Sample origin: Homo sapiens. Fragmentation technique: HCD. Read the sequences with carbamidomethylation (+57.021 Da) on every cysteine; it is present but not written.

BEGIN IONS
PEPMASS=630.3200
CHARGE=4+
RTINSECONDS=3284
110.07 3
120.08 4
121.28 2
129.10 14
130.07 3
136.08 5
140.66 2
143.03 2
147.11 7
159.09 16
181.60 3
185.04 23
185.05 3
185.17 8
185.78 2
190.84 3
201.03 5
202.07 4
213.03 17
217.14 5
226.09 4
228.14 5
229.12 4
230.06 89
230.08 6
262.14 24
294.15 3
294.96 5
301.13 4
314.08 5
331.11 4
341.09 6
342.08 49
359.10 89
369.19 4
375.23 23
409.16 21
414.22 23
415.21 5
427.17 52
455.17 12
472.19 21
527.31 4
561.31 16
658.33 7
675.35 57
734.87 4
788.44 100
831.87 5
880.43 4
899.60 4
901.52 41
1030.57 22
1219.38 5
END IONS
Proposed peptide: DEDKQKILDKCN[+0.9840]EIINWLDK
ID confidence: low, 40%
Also possible: DEDKQ[+0.9840]KILDKCNEIINWLDK (low, 40%); DEDKQKILDKCNEIINWLDK via the M+1 peak (very low, 15%)
Source protein: Heat shock cognate 71 kDa protein (HSPA8, P11142)
Position in protein: 564-583
Observed mass: 2517.251 Da
Peak assignments for the first candidate: y(1) 147.11 | y(2) 262.14 | y(3) 375.23 | y(4) 561.31 | y(5) 675.35 | y(6) 788.44 | y(7) 901.52 | y(8) 1030.57 | y(1)-H2O 129.10 | y(5)-NH3 658.33 | INW internal 414.22 | imm. W 159.09